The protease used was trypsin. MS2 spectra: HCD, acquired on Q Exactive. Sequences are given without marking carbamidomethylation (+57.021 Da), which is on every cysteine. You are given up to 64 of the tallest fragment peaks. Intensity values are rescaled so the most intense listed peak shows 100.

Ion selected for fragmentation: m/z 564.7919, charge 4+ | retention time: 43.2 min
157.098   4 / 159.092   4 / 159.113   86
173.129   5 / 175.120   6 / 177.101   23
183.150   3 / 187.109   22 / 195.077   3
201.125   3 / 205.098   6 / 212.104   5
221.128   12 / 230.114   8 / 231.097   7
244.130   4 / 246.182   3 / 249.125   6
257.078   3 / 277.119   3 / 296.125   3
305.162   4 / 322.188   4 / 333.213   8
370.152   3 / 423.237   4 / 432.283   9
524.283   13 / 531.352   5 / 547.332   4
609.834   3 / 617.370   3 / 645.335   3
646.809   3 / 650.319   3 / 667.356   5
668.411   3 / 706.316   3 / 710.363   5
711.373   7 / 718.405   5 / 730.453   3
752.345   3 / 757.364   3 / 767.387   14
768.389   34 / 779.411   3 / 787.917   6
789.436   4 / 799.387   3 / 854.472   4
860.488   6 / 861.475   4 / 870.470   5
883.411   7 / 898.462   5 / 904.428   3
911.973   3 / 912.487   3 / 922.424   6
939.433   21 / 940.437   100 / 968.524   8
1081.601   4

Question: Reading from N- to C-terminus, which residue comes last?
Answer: K = lysine.

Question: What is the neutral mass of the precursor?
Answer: 2255.138 Da [(m/z − 1.00728) × 4].

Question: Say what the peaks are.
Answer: {"y2": 246.182, "y3": 333.213, "y4": 432.283, "y5": 531.352, "y6": 668.411, "y8": 854.472, "y9": 968.524, "y10": 1081.601, "y11^2+": 609.834, "y14^2+": 787.917, "y16^2+": 911.973, "b2": 205.098, "y14-17^2+": 779.411, "b16-17^2+": 904.428, "a2": 177.101}

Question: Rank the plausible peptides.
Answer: GFTQTFEINHLNGEHVVSVK
Reliability: very high, 99%
Probable second peptide in the scan: SVGDGWTTFR/2 at m/z 563.27, with y1 175.120, b2 187.109, b3 244.130, y2 322.188, y3 423.237, y4 524.283, y5 710.363, y6 767.387, y8 939.433